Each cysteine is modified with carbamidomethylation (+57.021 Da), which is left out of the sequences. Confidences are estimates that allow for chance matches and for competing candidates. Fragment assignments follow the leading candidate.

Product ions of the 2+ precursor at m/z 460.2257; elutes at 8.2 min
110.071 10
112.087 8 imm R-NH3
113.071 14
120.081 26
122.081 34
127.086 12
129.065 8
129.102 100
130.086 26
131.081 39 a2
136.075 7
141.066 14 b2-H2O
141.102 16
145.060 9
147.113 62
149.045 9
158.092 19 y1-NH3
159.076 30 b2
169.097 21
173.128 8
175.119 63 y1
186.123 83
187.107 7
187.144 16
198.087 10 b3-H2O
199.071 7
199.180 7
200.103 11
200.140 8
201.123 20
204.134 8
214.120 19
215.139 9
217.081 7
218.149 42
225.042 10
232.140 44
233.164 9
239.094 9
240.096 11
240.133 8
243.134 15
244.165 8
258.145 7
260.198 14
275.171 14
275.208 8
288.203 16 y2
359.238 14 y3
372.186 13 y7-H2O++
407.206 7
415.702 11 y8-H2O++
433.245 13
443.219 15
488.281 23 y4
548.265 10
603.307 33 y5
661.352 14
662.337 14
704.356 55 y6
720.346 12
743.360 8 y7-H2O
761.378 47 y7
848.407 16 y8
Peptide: ASGTDEAIR 99%
Molecular formula: C36H62N12O16
Calculated mass: 918.4407 Da
Stretches of unproven order: none

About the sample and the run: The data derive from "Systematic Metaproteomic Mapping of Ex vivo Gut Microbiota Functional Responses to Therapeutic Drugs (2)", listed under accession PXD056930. Sample conditions: organism: human gut metagenome; material: feces (ex vivo cultured gut microbiota). Proteins were cut into peptides with trypsin. Fragmentation: HCD; instrument: Orbitrap Exploris 480.